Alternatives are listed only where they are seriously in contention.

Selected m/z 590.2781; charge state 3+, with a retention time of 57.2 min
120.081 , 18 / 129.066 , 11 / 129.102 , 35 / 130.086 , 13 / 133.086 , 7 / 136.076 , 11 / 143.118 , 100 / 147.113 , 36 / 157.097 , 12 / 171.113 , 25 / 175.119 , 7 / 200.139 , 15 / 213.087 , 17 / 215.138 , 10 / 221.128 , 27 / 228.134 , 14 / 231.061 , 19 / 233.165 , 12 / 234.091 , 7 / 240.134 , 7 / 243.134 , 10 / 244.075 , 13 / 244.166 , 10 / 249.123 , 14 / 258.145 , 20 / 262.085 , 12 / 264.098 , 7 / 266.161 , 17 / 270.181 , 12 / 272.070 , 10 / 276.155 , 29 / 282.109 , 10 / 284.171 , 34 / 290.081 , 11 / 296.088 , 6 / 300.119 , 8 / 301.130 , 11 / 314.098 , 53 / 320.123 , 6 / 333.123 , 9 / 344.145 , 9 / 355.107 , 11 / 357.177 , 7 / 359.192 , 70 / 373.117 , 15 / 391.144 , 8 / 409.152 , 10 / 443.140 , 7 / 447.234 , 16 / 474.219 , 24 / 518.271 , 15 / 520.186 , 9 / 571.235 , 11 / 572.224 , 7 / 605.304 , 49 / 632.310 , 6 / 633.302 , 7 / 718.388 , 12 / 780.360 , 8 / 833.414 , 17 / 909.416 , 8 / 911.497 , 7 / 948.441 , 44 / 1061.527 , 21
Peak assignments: Imm-F = 120.081, y1-H2O = 129.102, y1-NH3 = 130.086, Imm-Y = 136.076, a2 = 143.118, y1 = 147.113, b2 = 171.113, y2-H2O = 266.161, y2 = 284.171, int IDD = 344.145, int C(+57.02)TF-H2O = 391.144, int C(+57.02)TF = 409.152, y3 = 447.234, y4 = 518.271, y5 = 605.304, y6 = 718.388, y7 = 833.414, y8 = 948.441, y9 = 1061.527
Proposed peptide: GLEC(+57.02)TFIDDISAYHK [confident, 99%]
Modified residues: carbamidomethylation on C4; Formula: C78H117N19O26S; Share of listed intensity explained: 44%; Bonds covered: 10 of 14; Source protein: Protein-arginine deiminase type-2 (PADI2, Q9Y2J8); Order not shown by the fragments: G1-L2, E3-F6

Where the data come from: Species: Homo sapiens. Conditions of this sample: clinical group: histologically normal; time: adult; material: monocytes; extract: basic reversed-phase peptide fractionation; method: basic reversed-phase fractionation, LTQ Orbitrap Elite; fraction: 10. Fragmentation: HCD.